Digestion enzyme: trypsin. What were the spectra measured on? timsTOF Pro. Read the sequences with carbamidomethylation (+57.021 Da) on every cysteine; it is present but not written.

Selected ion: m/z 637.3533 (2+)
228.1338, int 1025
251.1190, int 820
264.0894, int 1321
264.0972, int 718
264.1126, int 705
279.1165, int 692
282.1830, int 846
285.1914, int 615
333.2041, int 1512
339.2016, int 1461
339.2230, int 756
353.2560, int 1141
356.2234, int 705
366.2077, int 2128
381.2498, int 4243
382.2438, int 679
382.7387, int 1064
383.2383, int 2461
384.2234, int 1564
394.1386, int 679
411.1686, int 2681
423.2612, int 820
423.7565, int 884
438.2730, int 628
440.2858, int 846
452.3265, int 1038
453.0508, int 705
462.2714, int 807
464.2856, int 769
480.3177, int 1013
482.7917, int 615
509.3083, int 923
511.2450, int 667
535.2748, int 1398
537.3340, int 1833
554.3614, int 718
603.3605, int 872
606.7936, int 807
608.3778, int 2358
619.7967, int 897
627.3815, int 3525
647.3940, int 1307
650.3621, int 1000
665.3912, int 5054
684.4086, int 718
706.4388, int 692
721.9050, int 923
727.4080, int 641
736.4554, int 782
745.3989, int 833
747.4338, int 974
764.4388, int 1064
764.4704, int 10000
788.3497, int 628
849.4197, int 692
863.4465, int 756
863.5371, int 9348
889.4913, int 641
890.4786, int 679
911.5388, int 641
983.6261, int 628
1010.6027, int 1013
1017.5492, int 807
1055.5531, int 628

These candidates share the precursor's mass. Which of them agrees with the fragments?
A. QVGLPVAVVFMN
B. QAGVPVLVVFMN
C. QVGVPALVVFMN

Final answer: C, QVGVPALVVFMN. Matching b and y ions: 7 for A, 6 for B and 9 for C.

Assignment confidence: 99%
Fragment assignments: b8 = 764.4704; b9 = 863.5371; b7 = 665.3912; int VPAL = 381.2498; int PALVVF = 627.3815; y3 = 411.1686; b4 = 384.2234; b2 = 228.1338; int PALVV = 480.3177; b10 = 1010.6027; b8-NH3 = 747.4338; int PAL = 282.1830; int FM-CO = 251.1190; y2 = 264.0972; int FM = 279.1165; y3-NH3 = 394.1386; y8 = 890.4786